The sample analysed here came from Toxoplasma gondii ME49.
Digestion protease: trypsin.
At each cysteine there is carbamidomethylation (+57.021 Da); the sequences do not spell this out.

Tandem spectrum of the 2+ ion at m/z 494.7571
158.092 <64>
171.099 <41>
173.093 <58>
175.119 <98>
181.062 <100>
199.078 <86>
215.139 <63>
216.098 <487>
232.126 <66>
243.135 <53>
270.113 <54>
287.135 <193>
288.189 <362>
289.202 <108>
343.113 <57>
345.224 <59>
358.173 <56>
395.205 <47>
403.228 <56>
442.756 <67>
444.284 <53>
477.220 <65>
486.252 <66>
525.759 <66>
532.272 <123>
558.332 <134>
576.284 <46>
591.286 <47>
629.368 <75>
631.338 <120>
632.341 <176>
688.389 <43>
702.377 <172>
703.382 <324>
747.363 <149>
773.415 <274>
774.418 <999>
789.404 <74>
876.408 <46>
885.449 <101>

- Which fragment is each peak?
  y1 +R at 175.119 | y3 +DL at 403.228 | y4 +E at 532.272 | y5 +V at 631.338 | y6 +A at 702.377 | y7 +A at 773.415 | b2 +SQ at 216.098 | b3 +A at 287.135 | b4 +A at 358.173 | y1-NH3 at 158.092

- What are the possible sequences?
  SQAAVEDLR
Confidence: very high

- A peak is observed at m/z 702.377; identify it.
  m/z 702.377, ion y6, the last 6 residues (AVEDLR), charge 1+.